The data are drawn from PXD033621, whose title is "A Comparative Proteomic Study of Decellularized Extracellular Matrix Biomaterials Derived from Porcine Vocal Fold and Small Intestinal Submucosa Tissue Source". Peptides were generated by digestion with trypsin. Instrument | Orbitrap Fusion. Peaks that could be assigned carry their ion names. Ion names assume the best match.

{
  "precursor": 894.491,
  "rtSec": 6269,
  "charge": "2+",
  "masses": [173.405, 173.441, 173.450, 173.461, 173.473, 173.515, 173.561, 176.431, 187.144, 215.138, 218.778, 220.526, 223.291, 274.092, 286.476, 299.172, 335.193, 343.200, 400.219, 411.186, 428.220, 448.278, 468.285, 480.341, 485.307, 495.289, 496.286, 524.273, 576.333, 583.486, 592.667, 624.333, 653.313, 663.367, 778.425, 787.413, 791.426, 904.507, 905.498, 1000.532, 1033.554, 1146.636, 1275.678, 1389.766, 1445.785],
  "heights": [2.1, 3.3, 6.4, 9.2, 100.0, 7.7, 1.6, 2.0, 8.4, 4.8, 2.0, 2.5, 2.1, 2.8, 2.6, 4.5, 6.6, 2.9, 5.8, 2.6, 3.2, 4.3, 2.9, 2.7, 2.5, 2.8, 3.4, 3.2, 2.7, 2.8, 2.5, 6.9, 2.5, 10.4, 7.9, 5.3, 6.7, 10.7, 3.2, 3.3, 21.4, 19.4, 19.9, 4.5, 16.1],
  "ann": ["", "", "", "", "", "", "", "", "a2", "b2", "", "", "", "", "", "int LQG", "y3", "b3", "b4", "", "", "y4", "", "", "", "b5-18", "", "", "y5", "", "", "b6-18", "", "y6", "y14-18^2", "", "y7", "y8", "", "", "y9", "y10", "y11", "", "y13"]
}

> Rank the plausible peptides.
TLQGLEIELQSQLSTK
Probability: 0.99

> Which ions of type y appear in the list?
y3, y4, y5, y6, y7, y8, y9, y10, y11 and y13.